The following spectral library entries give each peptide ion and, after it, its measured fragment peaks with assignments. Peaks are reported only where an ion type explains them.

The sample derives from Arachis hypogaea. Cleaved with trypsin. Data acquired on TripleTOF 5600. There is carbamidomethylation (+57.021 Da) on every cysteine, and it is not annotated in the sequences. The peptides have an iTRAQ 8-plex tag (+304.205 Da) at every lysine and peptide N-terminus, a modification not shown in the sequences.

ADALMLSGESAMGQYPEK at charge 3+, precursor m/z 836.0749
- 136.077=21 immonium Y
- 305.212=13 whole tag
- 376.243=10 b1
- 451.309=55 y1
- 491.264=31 b2
- 562.319=28 b3
- 580.352=17 y2
- 647.401=9 a4
- 675.397=43 b4
- 677.411=100 y3
- 806.448=59 b5
- 840.496=13 y4
- 919.535=20 b6
- 1006.568=10 b7
- 1025.553=10 y6
- 1063.594=12 b8
- 1192.640=9 b9
Match confidence: 0.99

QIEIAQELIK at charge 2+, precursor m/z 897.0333
- 433.270=100 b1
- 451.322=58 y1
- 546.352=39 b2
- 564.413=18 y2
- 675.391=20 b3
- 677.482=15 y3
- 788.487=34 b4
- 806.509=14 y4
- 859.530=28 b5
- 987.551=22 b6
- 1005.640=28 y6
- 1116.609=18 b7
- 1229.716=34 b8
- 1247.756=18 y8
- 1342.793=13 b9
- 1342.827=18 y9-H2O
- 1360.832=31 y9
Match confidence: 0.99

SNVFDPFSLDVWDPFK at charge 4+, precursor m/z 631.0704
- 159.091=61 immonium W
- 305.211=36 whole tag
- 316.152=34 int(SLD)
- 332.158=28 int(PFS)
- 392.238=38 b1
- 401.176=14 int(DVW)
- 451.310=95 y1
- 478.302=17 a2
- 488.282=22 b2-H2O
- 506.298=89 b2
- 577.371=44 a3
- 598.379=55 y2
- 605.368=70 b3
- 659.331=16 int(PFSLDV)
- 695.431=17 y3
- 752.425=27 b4
- 810.458=36 y4
- 867.443=100 b5
- 996.552=21 y5
- 1095.619=16 y6
- 1111.589=14 b7
Match confidence: 0.99